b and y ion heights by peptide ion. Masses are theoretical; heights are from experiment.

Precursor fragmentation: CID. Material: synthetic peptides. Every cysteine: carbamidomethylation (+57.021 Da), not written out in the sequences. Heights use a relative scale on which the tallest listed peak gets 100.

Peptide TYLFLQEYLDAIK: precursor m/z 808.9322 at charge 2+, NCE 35
* mz 260.197 abund 4 [y2]
* mz 265.118 abund 20 [b2]
* mz 331.234 abund 7 [y3]
* mz 378.202 abund 26 [b3]
* mz 426.229 abund 1 [y7^2+]
* mz 446.261 abund 37 [y4]
* mz 490.258 abund 1 [y8^2+]
* mz 525.271 abund 19 [b4]
* mz 546.800 abund 5 [y9^2+]
* mz 559.345 abund 22 [y5]
* mz 620.335 abund 26 [y10^2+]
* mz 638.355 abund 21 [b5]
* mz 676.877 abund 53 [y11^2+]
* mz 722.408 abund 40 [y6]
* mz 758.408 abund 5 [y12^2+]
* mz 766.413 abund 17 [b6]
* mz 851.451 abund 53 [y7]
* mz 895.456 abund 17 [b7]
* mz 979.509 abund 100 [y8]
* mz 1058.519 abund 14 [b8]
* mz 1092.594 abund 78 [y9]
* mz 1171.603 abund 22 [b9]
* mz 1239.662 abund 70 [y10]
* mz 1286.630 abund 9 [b10]
* mz 1352.746 abund 31 [y11]
* mz 1357.667 abund 13 [b11]
* mz 1470.751 abund 31 [b12]
* mz 1515.809 abund 1 [y12]

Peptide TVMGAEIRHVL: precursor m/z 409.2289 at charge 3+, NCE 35
* mz 132.102 abund 1 [y1]
* mz 201.123 abund 8 [b2]
* mz 231.170 abund 1 [y2]
* mz 319.211 abund 2 [y5^2+]
* mz 332.164 abund 1 [b3]
* mz 368.229 abund 1 [y3]
* mz 383.732 abund 1 [y6^2+]
* mz 389.185 abund 1 [b4]
* mz 419.251 abund 1 [y7^2+]
* mz 429.729 abund 1 [b8^2+]
* mz 447.761 abund 9 [y8^2+]
* mz 460.222 abund 1 [b5]
* mz 498.258 abund 1 [b9^2+]
* mz 513.282 abund 100 [y9^2+]
* mz 524.330 abund 1 [y4]
* mz 547.792 abund 1 [b10^2+]
* mz 562.816 abund 2 [y10^2+]
* mz 589.265 abund 1 [b6]
* mz 637.414 abund 1 [y5]
* mz 702.349 abund 1 [b7]
* mz 766.457 abund 1 [y6]
* mz 837.494 abund 1 [y7]
* mz 858.450 abund 1 [b8]
* mz 894.516 abund 1 [y8]

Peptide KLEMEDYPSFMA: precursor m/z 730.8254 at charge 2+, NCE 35
* mz 221.095 abund 4 [y2]
* mz 242.186 abund 1 [b2]
* mz 368.164 abund 2 [y3]
* mz 371.229 abund 1 [b3]
* mz 455.196 abund 1 [y4]
* mz 455.205 abund 1 [b7^2+]
* mz 502.269 abund 5 [b4]
* mz 547.247 abund 2 [b9^2+]
* mz 552.249 abund 45 [y5]
* mz 620.781 abund 25 [b10^2+]
* mz 631.312 abund 10 [b5]
* mz 686.302 abund 100 [b11^2+]
* mz 715.312 abund 8 [y6]
* mz 746.339 abund 9 [b6]
* mz 830.339 abund 3 [y7]
* mz 909.402 abund 57 [b7]
* mz 959.382 abund 3 [y8]
* mz 1006.455 abund 2 [b8]
* mz 1090.422 abund 2 [y9]
* mz 1093.487 abund 9 [b9]
* mz 1219.465 abund 1 [y10]
* mz 1240.555 abund 47 [b10]
* mz 1332.549 abund 1 [y11]
* mz 1371.596 abund 1 [b11]

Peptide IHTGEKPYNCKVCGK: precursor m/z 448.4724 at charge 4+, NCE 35
* mz 147.113 abund 1 [y1]
* mz 204.134 abund 1 [y2]
* mz 205.113 abund 2 [b4^2+]
* mz 232.120 abund 3 [y4^2+]
* mz 251.124 abund 28 [y6^3+]
* mz 251.150 abund 28 [b2]
* mz 255.141 abund 1 [b7^3+]
* mz 269.635 abund 1 [b5^2+]
* mz 289.139 abund 1 [y7^3+]
* mz 296.168 abund 1 [y5^2+]
* mz 309.496 abund 1 [b8^3+]
* mz 343.493 abund 1 [y8^3+]
* mz 347.510 abund 2 [b9^3+]
* mz 352.198 abund 3 [b3]
* mz 364.165 abund 6 [y3]
* mz 376.183 abund 44 [y6^2+]
* mz 382.208 abund 2 [b7^2+]
* mz 409.219 abund 1 [b4]
* mz 418.542 abund 4 [y10^3+]
* mz 433.205 abund 5 [y7^2+]
* mz 461.557 abund 1 [y11^3+]
* mz 463.233 abund 10 [y4]
* mz 476.575 abund 2 [b12^3+]
* mz 480.564 abund 13 [y12^3+]
* mz 514.246 abund 100 [y13^3+]
* mz 514.736 abund 100 [y8^2+]
* mz 529.918 abund 2 [b13^3+]
* mz 538.262 abund 6 [b5]
* mz 548.926 abund 8 [b14^3+]
* mz 559.933 abund 17 [y14^3+]
* mz 563.263 abund 64 [y9^2+]
* mz 591.328 abund 3 [y5]
* mz 600.777 abund 2 [b10^2+]
* mz 627.310 abund 3 [y10^2+]
* mz 664.824 abund 2 [b11^2+]
* mz 666.357 abund 3 [b6]
* mz 691.831 abund 1 [y11^2+]
* mz 714.359 abund 1 [b12^2+]
* mz 720.342 abund 3 [y12^2+]
* mz 751.359 abund 1 [y6]
* mz 763.410 abund 1 [b7]
* mz 794.374 abund 1 [b13^2+]
* mz 865.402 abund 1 [y7]
* mz 1028.465 abund 1 [y8]
* mz 1125.518 abund 1 [y9]

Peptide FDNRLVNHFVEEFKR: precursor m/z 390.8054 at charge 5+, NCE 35
* mz 152.111 abund 1 [y2^2+]
* mz 175.119 abund 61 [y1]
* mz 225.645 abund 100 [y3^2+]
* mz 236.794 abund 3 [y5^3+]
* mz 263.103 abund 22 [b2]
* mz 267.127 abund 4 [b4^2+]
* mz 269.817 abund 3 [y6^3+]
* mz 290.166 abund 21 [y4^2+]
* mz 303.214 abund 11 [y2]
* mz 318.840 abund 29 [y7^3+]
* mz 323.669 abund 21 [b5^2+]
* mz 332.839 abund 35 [b8^3+]
* mz 354.687 abund 18 [y5^2+]
* mz 364.526 abund 13 [y8^3+]
* mz 373.203 abund 39 [b6^2+]
* mz 377.146 abund 12 [b3]
* mz 381.861 abund 48 [b9^3+]
* mz 402.540 abund 6 [y9^3+]
* mz 404.222 abund 41 [y6^2+]
* mz 414.884 abund 3 [b10^3+]
* mz 430.225 abund 16 [b7^2+]
* mz 435.563 abund 14 [y10^3+]
* mz 450.282 abund 8 [y3]
* mz 457.898 abund 11 [b11^3+]
* mz 473.258 abund 11 [y11^3+]
* mz 477.756 abund 69 [y7^2+]
* mz 498.754 abund 34 [b8^2+]
* mz 525.291 abund 1 [y12^3+]
* mz 533.247 abund 2 [b4]
* mz 546.285 abund 11 [y8^2+]
* mz 563.306 abund 18 [y13^3+]
* mz 572.288 abund 7 [b9^2+]
* mz 579.325 abund 8 [y4]
* mz 601.648 abund 2 [y14^3+]
* mz 603.307 abund 9 [y9^2+]
* mz 621.823 abund 14 [b10^2+]
* mz 646.331 abund 2 [b5]
* mz 652.841 abund 1 [y10^2+]
* mz 686.344 abund 24 [b11^2+]
* mz 708.367 abund 3 [y5]
* mz 709.383 abund 2 [y11^2+]
* mz 745.399 abund 1 [b6]
* mz 750.865 abund 1 [b12^2+]
* mz 859.442 abund 2 [b7]

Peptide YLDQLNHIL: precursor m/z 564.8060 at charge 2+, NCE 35
* mz 245.186 abund 3 [y2]
* mz 277.155 abund 29 [b2]
* mz 305.190 abund 1 [y5^2+]
* mz 369.219 abund 1 [y6^2+]
* mz 382.245 abund 17 [y3]
* mz 392.182 abund 14 [b3]
* mz 426.732 abund 3 [y7^2+]
* mz 442.717 abund 7 [b7^2+]
* mz 483.274 abund 3 [y8^2+]
* mz 496.288 abund 34 [y4]
* mz 499.259 abund 52 [b8^2+]
* mz 520.240 abund 10 [b4]
* mz 609.372 abund 18 [y5]
* mz 633.324 abund 16 [b5]
* mz 737.430 abund 12 [y6]
* mz 747.367 abund 7 [b6]
* mz 852.457 abund 100 [y7]
* mz 884.426 abund 16 [b7]
* mz 965.541 abund 4 [y8]
* mz 997.510 abund 7 [b8]

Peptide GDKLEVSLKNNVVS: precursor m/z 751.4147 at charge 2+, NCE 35
* mz 301.151 abund 1 [b3]
* mz 304.187 abund 1 [y3]
* mz 365.193 abund 1 [b7^2+]
* mz 387.229 abund 1 [y7^2+]
* mz 414.235 abund 5 [b4]
* mz 418.230 abund 1 [y4]
* mz 480.280 abund 1 [y9^2+]
* mz 532.273 abund 1 [y5]
* mz 543.277 abund 9 [b5]
* mz 599.825 abund 4 [b11^2+]
* mz 601.343 abund 1 [y11^2+]
* mz 642.346 abund 29 [b6]
* mz 649.359 abund 48 [b12^2+]
* mz 660.367 abund 13 [y6]
* mz 665.390 abund 6 [y12^2+]
* mz 698.893 abund 100 [b13^2+]
* mz 722.904 abund 1 [y13^2+]
* mz 729.378 abund 4 [b7]
* mz 773.452 abund 5 [y7]
* mz 842.462 abund 24 [b8]
* mz 860.484 abund 18 [y8]
* mz 959.552 abund 10 [y9]
* mz 970.557 abund 5 [b9]
* mz 1084.600 abund 1 [b10]
* mz 1088.595 abund 7 [y10]
* mz 1198.643 abund 1 [b11]
* mz 1201.679 abund 4 [y11]
* mz 1297.711 abund 4 [b12]